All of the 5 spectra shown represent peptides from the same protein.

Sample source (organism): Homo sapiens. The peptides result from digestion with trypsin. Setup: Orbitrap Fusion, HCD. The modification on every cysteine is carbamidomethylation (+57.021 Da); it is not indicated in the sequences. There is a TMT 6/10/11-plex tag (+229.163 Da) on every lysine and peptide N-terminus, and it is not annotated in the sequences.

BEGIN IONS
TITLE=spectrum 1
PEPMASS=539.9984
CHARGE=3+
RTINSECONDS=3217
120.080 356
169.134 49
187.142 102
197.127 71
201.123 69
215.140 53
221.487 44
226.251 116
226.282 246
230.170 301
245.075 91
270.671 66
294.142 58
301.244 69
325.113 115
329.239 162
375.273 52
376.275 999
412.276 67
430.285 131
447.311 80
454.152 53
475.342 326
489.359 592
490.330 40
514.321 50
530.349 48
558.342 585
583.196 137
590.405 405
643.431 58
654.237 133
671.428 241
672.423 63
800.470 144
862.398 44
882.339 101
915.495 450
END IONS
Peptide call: VTQLEDLTLK, 0.99
Assigned peaks: 376.28 y1, 489.36 y2, 590.41 y3, 329.24 b1, 430.29 b2, 558.34 b3, 671.43 b4, 800.47 b5, 915.50 b6, 412.28 b2-H2O, 301.24 a1, 530.35 a3, 643.43 a4, 187.14 internal LT-CO, 197.13 internal LT-H2O, 215.14 internal LT, 245.08 internal ED, 230.17 tag ion

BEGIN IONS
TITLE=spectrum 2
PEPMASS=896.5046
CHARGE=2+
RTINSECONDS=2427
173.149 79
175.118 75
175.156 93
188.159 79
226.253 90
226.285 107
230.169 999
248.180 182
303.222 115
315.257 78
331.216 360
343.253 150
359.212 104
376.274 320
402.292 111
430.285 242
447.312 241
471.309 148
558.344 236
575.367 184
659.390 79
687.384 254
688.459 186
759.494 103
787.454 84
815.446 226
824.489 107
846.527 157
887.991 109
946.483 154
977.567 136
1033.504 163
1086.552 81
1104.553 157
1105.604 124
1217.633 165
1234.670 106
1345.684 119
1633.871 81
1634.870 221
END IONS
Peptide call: TVQEQMSALQAK, 0.99
Assigned peaks: 376.27 y1, 447.31 y2, 575.37 y3, 688.46 y4, 759.49 y5, 846.53 y6, 977.57 y7, 1105.60 y8, 1234.67 y9, 331.22 b1, 430.29 b2, 558.34 b3, 687.38 b4, 815.45 b5, 946.48 b6, 1033.50 b7, 1104.55 b8, 1217.63 b9, 1345.68 b10, 1086.55 b8-H2O, 303.22 a1, 402.29 a2, 659.39 a4, 787.45 a5, 887.99 precursor-NH3^2, 230.17 tag ion

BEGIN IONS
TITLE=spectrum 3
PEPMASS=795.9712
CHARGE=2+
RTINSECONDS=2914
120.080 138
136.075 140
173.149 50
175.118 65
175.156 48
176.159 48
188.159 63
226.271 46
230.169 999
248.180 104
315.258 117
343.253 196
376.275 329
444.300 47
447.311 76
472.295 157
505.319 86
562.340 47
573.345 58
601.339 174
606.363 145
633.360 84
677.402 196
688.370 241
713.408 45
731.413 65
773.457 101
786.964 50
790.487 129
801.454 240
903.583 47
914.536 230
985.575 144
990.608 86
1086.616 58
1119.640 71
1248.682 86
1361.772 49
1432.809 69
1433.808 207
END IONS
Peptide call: LEESLLATEK, 0.99
Assigned peaks: 376.28 y1, 505.32 y2, 606.36 y3, 677.40 y4, 790.49 y5, 990.61 y7, 1119.64 y8, 1248.68 y9, 343.25 b1, 472.30 b2, 601.34 b3, 688.37 b4, 801.45 b5, 914.54 b6, 985.58 b7, 1086.62 b8, 773.46 y5-NH3, 315.26 a1, 444.30 a2, 573.35 a3, 786.96 precursor-H2O^2, 230.17 tag ion

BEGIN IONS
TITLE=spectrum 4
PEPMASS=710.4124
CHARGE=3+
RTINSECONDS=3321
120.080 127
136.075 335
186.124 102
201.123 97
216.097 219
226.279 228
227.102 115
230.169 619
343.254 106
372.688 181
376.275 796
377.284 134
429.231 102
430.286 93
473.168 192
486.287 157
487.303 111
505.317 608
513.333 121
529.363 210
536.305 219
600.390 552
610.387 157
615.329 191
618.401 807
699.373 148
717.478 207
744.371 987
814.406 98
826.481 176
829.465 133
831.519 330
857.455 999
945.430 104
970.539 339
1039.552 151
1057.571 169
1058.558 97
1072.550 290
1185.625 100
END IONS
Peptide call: QQEELLSQLNVLEK, 0.99
Assigned peaks: 376.28 y1, 505.32 y2, 618.40 y3, 831.52 y5, 486.29 b2, 615.33 b3, 744.37 b4, 857.46 b5, 970.54 b6, 1057.57 b7, 1185.63 b8, 487.30 y2-H2O, 600.39 y3-H2O, 1039.55 b7-H2O, 829.47 a5, 201.12 internal LS, 216.10 internal SQ, 230.17 tag ion

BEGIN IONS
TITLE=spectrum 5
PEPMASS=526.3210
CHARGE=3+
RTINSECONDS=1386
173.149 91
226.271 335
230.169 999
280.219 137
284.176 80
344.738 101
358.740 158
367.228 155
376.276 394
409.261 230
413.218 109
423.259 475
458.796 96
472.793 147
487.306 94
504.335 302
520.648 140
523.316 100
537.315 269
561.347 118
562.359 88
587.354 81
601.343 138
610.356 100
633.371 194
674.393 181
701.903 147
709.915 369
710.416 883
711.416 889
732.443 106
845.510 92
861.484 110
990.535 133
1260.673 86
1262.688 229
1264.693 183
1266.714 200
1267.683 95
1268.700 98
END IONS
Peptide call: KEEVEQK, 0.99
Assigned peaks: 376.28 y1, 504.34 y2, 633.37 y3, 732.44 y4, 861.48 y5, 990.54 y6, 358.74 b2^2, 845.51 b3, 423.26 b3^2, 472.79 b4^2, 537.32 b5^2, 601.34 b6^2, 487.31 y2-NH3, 520.65 precursor-NH3^3, 230.17 tag ion

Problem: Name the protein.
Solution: Kinesin-like protein KIF15 (KIF15, Q9NS87).

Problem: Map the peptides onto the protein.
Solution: VTQLEDLTLK (439-448), TVQEQMSALQAK (721-732), QQEELLSQLNVLEK (771-784), LEESLLATEK (959-968), KEEVEQK (1111-1117).

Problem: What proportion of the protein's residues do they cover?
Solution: 4% of the sequence (53 out of 1388 residues).